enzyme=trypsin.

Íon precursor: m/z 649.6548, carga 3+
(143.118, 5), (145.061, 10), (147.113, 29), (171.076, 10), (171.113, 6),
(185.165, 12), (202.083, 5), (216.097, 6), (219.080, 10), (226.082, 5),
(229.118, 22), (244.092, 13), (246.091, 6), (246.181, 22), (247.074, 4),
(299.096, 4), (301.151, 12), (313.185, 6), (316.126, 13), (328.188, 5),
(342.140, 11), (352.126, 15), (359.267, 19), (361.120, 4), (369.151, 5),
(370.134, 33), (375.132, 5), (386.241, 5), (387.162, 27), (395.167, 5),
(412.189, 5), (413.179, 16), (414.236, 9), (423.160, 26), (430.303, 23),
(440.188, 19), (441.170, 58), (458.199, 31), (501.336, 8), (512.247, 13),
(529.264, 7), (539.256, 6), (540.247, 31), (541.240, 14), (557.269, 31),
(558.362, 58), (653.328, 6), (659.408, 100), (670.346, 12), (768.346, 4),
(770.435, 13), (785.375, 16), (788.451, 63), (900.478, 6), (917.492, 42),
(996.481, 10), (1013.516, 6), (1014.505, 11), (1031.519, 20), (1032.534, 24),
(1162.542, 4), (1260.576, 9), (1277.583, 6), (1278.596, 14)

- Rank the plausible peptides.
  SGGNAAVLDMNEETGAALVK (secure, 99%)

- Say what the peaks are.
  147.113 [y1]; 246.181 [y2]; 359.267 [y3]; 430.303 [y4]; 501.336 [y5]; 558.362 [y6]; 659.408 [y7]; 788.451 [y8]; 917.492 [y9]; 1031.519 [y10]; 1277.583 [y12]; 145.061 [b2]; 202.083 [b3]; 316.126 [b4]; 387.162 [b5]; 458.199 [b6]; 557.269 [b7]; 670.346 [b8]; 785.375 [b9]; 770.435 [y8-H2O]; 900.478 [y9-NH3]; 1013.516 [y10-H2O]; 1014.505 [y10-NH3]; 1260.576 [y12-NH3]; 299.096 [b4-NH3]; 369.151 [b5-H2O]; 370.134 [b5-NH3]; 440.188 [b6-H2O]; 441.170 [b6-NH3]; 539.256 [b7-H2O]; 540.247 [b7-NH3]; 653.328 [b8-NH3]; 768.346 [b9-NH3]; 143.118 [AV-CO internal]; 171.113 [AV internal]; 216.097 [NE-CO internal]; 219.080 [DM-CO internal]; 226.082 [NE-H2O internal]; 229.118 [LD internal]; 244.092 [NE internal]; 246.091 [MN internal]; 247.074 [DM internal]; 301.151 [TGAA internal]; 313.185 [GAAL internal]; 328.188 [VLD internal]; 361.120 [DMN internal]; 375.132 [MNE internal]